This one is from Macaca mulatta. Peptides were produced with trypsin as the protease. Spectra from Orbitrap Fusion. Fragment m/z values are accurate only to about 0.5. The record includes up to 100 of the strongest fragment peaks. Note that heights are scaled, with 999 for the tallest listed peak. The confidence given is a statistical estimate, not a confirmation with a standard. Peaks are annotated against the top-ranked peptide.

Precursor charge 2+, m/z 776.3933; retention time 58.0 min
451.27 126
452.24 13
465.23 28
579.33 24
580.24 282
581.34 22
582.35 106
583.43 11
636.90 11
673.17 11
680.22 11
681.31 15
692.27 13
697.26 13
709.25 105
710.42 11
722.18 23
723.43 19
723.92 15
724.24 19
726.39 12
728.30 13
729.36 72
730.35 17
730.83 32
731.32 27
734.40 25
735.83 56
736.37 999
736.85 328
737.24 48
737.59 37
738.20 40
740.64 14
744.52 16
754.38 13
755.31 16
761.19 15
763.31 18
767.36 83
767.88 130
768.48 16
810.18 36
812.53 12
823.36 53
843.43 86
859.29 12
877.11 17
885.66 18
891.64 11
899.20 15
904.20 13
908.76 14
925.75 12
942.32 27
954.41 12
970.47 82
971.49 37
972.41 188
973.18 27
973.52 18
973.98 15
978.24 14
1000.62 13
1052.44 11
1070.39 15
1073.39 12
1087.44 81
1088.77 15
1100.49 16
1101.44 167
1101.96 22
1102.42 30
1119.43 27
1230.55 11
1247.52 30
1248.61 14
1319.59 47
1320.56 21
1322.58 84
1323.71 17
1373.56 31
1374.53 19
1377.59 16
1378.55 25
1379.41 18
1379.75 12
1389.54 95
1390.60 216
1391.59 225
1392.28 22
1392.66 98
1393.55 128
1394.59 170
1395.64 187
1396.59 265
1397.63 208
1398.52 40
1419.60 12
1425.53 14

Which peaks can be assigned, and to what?
- 451.27: y(1)+ +K(+304.21)
- 582.35: y(2)+ +M
- 729.36: y(3)+ +F
- 843.43: y(4)+ +N
- 972.41: y(5)+ +E
- 1087.44: y(6)+ +D
- 465.23: b(1)+ +(+304.21)-C(+57.02)
- 580.24: b(2)+ +D
- 709.25: b(3)+ +E
- 823.36: b(4)+ +N
- 970.47: b(5)+ +F
- 1101.44: b(6)+ +M
- 942.32: a(5)+
- 767.36: prec-H2O++
- 452.24: y(1)+ 13C
- 581.34: b(2)+ 13C
- 583.43: y(2)+ 13C
- 710.42: b(3)+ 13C
- 730.35: y(3)+ 13C
- 971.49: b(5)+ 13C

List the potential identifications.
(+304.21)-C(+57.02)DENFMK(+304.21) (prob. 99%)

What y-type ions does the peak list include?
y1, y2, y3, y4, y5 and y6.

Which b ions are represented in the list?
b1, b2, b3, b4, b5 and b6.

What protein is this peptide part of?
Complement decay-accelerating factor (CD55, A0A1D5QPW5), residues 60 to 66; number of other genes with the same peptide: 1.